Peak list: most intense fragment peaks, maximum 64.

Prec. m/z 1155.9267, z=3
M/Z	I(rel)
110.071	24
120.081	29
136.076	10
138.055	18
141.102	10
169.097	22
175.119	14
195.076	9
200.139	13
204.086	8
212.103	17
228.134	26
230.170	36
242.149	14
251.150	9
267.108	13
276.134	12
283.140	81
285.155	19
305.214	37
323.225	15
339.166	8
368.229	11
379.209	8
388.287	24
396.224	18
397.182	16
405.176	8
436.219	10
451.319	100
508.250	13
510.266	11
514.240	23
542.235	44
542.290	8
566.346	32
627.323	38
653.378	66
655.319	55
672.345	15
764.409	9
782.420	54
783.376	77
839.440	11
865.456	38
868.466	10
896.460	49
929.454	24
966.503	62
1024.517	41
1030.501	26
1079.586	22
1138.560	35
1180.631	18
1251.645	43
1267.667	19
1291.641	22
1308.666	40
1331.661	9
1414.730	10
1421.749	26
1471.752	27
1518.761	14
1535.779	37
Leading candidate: FQEHLQLQNLGINPANIGFSTLTM(+15.99)ESDK(+304.21) - 99%
Error: +0.3 ppm
Bonds covered: 18 of 27
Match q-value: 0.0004
Measured neutral mass: 3464.758 Da
Fragment annotation:
  451.319 y1
  566.346 y2
  653.378 y3
  782.420 y4
  929.454 y5
  1030.501 y6
  1331.661 y9
  276.134 b2
  405.176 b3
  542.235 b4
  655.319 b5
  783.376 b6
  896.460 b7
  1024.517 b8
  1138.560 b9
  1251.645 b10
  1308.666 b11
  1421.749 b12
  764.409 y4-18
  865.456 y5-64
  966.503 y6-64
  1079.586 y7-64
  1180.631 y8-64
  1267.667 y9-64
  1414.730 y10-64
  1471.752 y11-64
  1291.641 b11-17
  1518.761 b13-17
  514.240 a4
  627.323 a5
  868.466 a7
  141.102 int. PA-28
  169.097 int. PA
  200.139 int. NL-28
  212.103 int. NP
  228.134 int. NL
  242.149 int. LQ
  251.150 int. HL
  267.108 int. EH
  283.140 int. NPA
  285.155 int. NLG
  379.209 int. HLQ
  396.224 int. INPA
  397.182 int. NPAN
  508.250 int. QEHL
  110.071 immonium H
  120.081 immonium F
  305.214 cleaved tag

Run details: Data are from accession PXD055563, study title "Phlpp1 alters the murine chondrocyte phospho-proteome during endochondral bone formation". The sample was prepared from Mus musculus. Experimental condition: material: chondrocytes; extract: total protein (unenriched); fraction: 06. Proteins were digested with trypsin. Analysis was carried out on Orbitrap Fusion Lumos.